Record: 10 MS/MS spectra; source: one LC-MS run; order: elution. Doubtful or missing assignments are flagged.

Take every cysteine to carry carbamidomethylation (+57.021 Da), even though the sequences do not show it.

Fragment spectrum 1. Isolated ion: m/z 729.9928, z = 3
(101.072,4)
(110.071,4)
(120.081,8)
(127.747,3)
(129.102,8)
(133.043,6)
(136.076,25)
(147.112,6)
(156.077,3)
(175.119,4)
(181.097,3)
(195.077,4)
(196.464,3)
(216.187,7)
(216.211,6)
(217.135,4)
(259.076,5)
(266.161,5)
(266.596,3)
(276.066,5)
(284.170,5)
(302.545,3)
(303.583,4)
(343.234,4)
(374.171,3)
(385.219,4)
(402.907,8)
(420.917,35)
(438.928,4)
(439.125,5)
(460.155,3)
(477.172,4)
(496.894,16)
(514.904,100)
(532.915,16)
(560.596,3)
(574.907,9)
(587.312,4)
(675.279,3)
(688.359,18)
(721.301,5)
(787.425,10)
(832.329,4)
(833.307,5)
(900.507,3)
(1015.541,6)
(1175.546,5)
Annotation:
- y1, 147.11
- y2, 284.17
- y3, 385.22
- y5, 587.31
- y6, 688.36
- y7, 787.43
- y8, 900.51
- y9, 1015.54
- b4, 477.17
- b6, 721.30
- y1-H2O, 129.10
- y2-H2O, 266.16
- b2-NH3, 259.08
- b4-NH3, 460.16
- b7-H2O, 832.33
- b7-NH3, 833.31
- a1, 101.07
- internal PFE, 374.17
- internal YCD, 439.13
- H immonium, 110.07
- F immonium, 120.08
- C(cam) immonium, 133.04
- Y immonium, 136.08
Assignment: QM[Oxidation]NSPFEYCDLVTTTTHK, 99%
Formula: C93H142N24O33S2

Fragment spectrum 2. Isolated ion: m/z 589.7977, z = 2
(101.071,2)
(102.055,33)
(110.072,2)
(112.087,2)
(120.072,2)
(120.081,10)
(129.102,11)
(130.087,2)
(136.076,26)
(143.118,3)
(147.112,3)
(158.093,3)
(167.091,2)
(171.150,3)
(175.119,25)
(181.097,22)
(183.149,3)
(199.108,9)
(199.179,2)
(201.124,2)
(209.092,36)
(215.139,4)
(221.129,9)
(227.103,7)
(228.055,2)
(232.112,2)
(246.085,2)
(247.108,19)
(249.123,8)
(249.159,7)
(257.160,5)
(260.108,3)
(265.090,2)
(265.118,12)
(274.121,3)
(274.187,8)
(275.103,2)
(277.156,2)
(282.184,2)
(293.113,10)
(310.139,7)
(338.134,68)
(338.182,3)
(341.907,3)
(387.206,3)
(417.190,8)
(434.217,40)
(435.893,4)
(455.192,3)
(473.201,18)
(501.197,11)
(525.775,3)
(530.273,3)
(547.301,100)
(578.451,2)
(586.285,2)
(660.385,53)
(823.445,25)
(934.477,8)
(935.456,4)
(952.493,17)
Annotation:
- y1, 175.12
- y2, 274.19
- y3, 434.22
- y4, 547.30
- y5, 660.39
- y6, 823.45
- y7, 952.49
- b2, 227.10
- y1-NH3, 158.09
- y2-NH3, 257.16
- y3-NH3, 417.19
- y4-NH3, 530.27
- y7-H2O, 934.48
- y7-NH3, 935.46
- b2-H2O, 209.09
- b3-H2O, 338.13
- b4-H2O, 501.20
- a1, 102.06
- a2, 199.11
- internal CV-CO, 232.11
- internal YI-CO, 249.16
- internal CV, 260.11
- internal EY-CO, 265.12
- internal LC, 274.12
- internal EY-H2O, 275.10
- internal YI, 277.16
- internal EY, 293.11
- internal ILC, 387.21
- R-NH3 immonium, 112.09
- Y immonium, 136.08
Assignment: EPEYILCVR, 99%
Formula: C52H83N13O16S

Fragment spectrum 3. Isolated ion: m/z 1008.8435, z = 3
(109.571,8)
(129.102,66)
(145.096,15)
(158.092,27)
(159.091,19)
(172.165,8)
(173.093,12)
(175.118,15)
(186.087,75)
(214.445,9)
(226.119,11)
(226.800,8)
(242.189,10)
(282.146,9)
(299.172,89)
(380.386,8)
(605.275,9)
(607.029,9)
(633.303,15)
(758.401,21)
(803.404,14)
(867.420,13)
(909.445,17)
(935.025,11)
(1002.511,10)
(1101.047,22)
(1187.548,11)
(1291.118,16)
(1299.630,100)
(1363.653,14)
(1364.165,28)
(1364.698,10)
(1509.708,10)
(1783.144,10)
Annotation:
- y1, 175.12
- y12 2+, 758.40
- y19 2+, 1101.05
- y23 2+, 1299.63
- y24 2+, 1363.65
- b2, 186.09
- b3, 299.17
- b15, 1509.71
- y23-NH3 2+, 1291.12
- b3-NH3, 282.15
- b16-NH3 2+, 803.40
- a2, 158.09
- internal PQ, 226.12
- W immonium, 159.09
- y24 2+ iso1, 1364.17
Assignment: NAIKPQGDNVVGSNDLREDNTEWIIAR, 60% or other, 40%

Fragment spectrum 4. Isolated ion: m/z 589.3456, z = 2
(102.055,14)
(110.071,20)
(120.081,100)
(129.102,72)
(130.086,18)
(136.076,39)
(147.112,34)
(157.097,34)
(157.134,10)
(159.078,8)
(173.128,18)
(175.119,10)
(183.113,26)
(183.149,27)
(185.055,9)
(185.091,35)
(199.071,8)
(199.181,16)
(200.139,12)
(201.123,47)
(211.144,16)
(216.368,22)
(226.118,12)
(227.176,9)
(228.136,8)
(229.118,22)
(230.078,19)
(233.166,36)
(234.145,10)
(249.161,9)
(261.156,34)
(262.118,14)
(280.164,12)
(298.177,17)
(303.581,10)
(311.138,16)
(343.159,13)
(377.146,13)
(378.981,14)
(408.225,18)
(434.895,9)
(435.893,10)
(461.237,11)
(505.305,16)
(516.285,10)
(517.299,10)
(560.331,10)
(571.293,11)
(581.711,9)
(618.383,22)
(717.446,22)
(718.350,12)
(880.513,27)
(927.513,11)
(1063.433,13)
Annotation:
- y1, 147.11
- y2, 234.15
- y5, 505.31
- y6, 618.38
- y7, 717.45
- y8, 880.51
- b2, 185.09
- b3, 298.18
- b4, 461.24
- y1-H2O, 129.10
- y1-NH3, 130.09
- b3-H2O, 280.16
- a2, 157.10
- Y immonium, 136.08
Assignment: SPIYVITGLSK, 99%
Formula: C55H92N12O16

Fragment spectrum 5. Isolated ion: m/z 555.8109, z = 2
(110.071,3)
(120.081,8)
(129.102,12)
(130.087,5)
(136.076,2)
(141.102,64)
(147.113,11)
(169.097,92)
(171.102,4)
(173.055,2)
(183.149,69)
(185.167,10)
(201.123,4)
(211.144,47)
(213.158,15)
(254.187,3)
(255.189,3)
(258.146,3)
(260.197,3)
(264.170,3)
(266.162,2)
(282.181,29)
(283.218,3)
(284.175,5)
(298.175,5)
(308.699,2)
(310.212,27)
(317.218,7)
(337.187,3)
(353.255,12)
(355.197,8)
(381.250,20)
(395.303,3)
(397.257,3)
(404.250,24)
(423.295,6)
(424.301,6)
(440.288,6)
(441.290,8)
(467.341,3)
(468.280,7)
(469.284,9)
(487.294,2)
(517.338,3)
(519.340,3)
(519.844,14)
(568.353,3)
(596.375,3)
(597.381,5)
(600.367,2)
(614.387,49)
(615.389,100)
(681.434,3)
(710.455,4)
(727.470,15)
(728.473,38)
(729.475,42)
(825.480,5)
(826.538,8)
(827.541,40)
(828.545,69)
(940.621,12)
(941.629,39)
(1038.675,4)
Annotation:
- y1, 147.11
- y2, 284.18
- y3, 397.26
- y6, 710.46
- y7, 825.48
- b2, 173.06
- y1-H2O, 129.10
- y1-NH3, 130.09
- y2-H2O, 266.16
- a3, 258.15
- H immonium, 110.07
Assignment: DGLDSLLLHK, 90%
Formula: C49H83N13O16
Apparently also in the isolation window: APIVIPISGLK/2 at m/z 554.36, with b2 169.10, y2 260.20, b3 282.18, y3 317.22, b4 381.25, y4 404.25, y5 517.34, y6 614.39, y7 727.47, y8 826.54

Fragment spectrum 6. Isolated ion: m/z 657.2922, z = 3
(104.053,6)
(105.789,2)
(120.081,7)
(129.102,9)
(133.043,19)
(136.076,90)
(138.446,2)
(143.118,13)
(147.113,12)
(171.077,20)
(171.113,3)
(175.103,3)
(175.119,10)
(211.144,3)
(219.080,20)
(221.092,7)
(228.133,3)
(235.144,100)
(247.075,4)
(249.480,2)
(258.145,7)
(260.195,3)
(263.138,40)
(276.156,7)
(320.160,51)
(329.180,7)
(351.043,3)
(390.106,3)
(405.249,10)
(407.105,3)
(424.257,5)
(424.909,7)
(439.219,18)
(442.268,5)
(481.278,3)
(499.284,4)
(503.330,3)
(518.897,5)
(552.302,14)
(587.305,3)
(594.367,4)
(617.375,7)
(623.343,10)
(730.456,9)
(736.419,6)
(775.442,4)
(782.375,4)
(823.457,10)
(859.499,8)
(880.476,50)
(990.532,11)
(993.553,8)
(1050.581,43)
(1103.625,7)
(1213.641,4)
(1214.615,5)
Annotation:
- y1, 175.12
- y4, 503.33
- y5, 617.38
- y6, 730.46
- y7, 859.50
- y8, 990.53
- y9, 1103.63
- b2, 247.08
- b3, 407.11
- a2, 219.08
- M immonium, 104.05
- C(cam) immonium, 133.04
Assignment: DMCGGCDALMELNSLKR, 90%
Formula: C77H132N24O28S4

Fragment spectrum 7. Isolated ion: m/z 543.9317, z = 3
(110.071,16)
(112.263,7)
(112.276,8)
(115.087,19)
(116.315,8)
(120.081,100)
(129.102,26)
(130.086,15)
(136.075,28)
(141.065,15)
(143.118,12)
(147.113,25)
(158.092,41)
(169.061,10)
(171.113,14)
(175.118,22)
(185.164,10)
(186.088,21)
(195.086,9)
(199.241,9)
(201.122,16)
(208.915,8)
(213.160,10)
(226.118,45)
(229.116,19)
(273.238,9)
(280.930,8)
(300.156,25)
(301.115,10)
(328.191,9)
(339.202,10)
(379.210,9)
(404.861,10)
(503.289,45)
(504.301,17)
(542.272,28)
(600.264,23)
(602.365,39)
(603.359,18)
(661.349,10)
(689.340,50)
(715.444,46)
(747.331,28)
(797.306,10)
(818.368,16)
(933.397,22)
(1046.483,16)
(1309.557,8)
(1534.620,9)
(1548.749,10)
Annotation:
- y1, 175.12
- y5, 600.26
- y6, 747.33
- y7, 818.37
- y8, 933.40
- y9, 1046.48
- b2, 186.09
- b3, 301.12
- b2-NH3, 169.06
- a2, 158.09
- internal ADL, 300.16
- H immonium, 110.07
- F immonium, 120.08
Assignment: NADLAVLDAFGCAHR, 99%
Formula: C69H108N22O22S

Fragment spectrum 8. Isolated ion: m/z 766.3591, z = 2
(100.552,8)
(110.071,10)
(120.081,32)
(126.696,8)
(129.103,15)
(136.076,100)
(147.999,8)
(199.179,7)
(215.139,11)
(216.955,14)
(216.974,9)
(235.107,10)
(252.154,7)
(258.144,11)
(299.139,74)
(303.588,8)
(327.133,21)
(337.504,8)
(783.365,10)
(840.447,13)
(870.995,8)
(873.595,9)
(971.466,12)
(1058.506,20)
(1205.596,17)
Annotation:
- y8, 971.47
- y9, 1058.51
- y10, 1205.60
- b2, 327.13
- y1-H2O, 129.10
- y2-H2O, 258.14
- a2, 299.14
- internal FS, 235.11
- F immonium, 120.08
- Y immonium, 136.08
Assignment: YYFSNSSFLFEK, 90%
Formula: C75H98N14O21

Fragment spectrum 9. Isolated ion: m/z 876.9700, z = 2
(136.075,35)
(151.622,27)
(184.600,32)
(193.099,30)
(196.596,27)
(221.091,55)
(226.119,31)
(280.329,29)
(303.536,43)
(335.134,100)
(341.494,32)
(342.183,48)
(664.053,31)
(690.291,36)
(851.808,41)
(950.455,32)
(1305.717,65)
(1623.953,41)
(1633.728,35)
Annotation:
- y13, 1305.72
- b2, 221.09
- b3, 335.13
- a2, 193.10
- internal IPM, 342.18
- Y immonium, 136.08
Assignment: GYNIPMLVIGGGGYTIK, 60% or other, 40%

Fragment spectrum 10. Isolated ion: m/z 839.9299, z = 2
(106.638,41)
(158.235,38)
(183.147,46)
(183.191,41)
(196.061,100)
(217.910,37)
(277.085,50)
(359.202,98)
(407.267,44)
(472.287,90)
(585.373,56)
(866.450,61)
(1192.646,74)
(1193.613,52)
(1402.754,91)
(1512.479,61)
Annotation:
- y3, 359.20
- y4, 472.29
- y5, 585.37
- y10, 1192.65
- y12, 1402.75
- b2, 277.09
Assignment: EM[Oxidation]PLSEFMLLLPSR, 90%
Formula: C75H123N17O22S2

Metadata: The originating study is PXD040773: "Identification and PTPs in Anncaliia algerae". The analysed material came from Anncaliia algerae. The study sought new polar tube proteins of the microsporidian Anncaliia algerae. Polar tubes were purified from germinated spores, and their proteins were extracted in three ways (total extract, SDS extract, and sequential SDS then DTT extract) and identified by LC-MS/MS. Experimental condition: material: purified polar tubes from germinated spores; extract: total extract: 2.5% SDS with 100 mM DTT. Protease for the digest: trypsin. Fragment spectra were generated by HCD and measured on Q Exactive HF.